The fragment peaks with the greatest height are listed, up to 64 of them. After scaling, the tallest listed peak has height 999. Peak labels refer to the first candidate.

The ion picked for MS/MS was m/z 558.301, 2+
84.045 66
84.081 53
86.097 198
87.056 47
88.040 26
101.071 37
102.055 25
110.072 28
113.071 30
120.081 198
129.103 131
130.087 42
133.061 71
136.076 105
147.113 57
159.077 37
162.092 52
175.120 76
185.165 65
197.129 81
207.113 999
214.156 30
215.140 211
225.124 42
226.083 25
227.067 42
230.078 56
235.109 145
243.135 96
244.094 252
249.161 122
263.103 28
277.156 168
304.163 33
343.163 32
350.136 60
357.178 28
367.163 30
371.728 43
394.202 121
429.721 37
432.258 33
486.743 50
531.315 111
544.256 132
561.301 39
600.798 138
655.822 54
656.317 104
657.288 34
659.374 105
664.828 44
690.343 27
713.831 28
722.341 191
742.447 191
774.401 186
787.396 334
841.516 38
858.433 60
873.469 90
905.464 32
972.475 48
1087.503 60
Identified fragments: 147.113 [y(1) +K]; 531.315 [y(5)]; 659.374 [y(7) +GA]; 774.401 [y(8) +D]; 873.469 [y(9) +V]; 243.135 [b(2) +EL]; 129.103 [y(1)-H2O]; 130.087 [y(1)-NH3]; 225.124 [b(2)-H2O]; 102.055 [a(1)]; 215.140 [a(2)]; 84.045 [imm(E-H2O)]; 84.081 [imm(K-NH3)]; 86.097 [imm(L/I)]; 88.040 [imm(D)]
Candidate sequences: {"ELVDGAPSTVK": "very high"}
Theoretical neutral mass: 1114.5870 Da | Intensity explained: 23% | Backbone bonds with an ion: 5 of 10 | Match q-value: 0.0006 | Neutral mass: 1114.587 Da | Order not shown by the fragments: E1-L2, G5-A6, P7-V10

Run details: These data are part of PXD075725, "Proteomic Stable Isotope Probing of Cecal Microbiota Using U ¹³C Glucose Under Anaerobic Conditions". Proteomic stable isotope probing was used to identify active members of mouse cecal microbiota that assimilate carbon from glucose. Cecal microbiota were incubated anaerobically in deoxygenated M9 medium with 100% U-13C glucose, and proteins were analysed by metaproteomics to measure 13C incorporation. Recorded for this sample: organism: mouse cecal microbiota; treatment: 100% U-13C glucose labelling; medium: deoxygenated M9 medium with 0.3 g/L sodium thioglycolate; setting: anaerobic incubation. The peptides come from proteins digested with trypsin. Instrument = Orbitrap Fusion Lumos; fragmentation = HCD.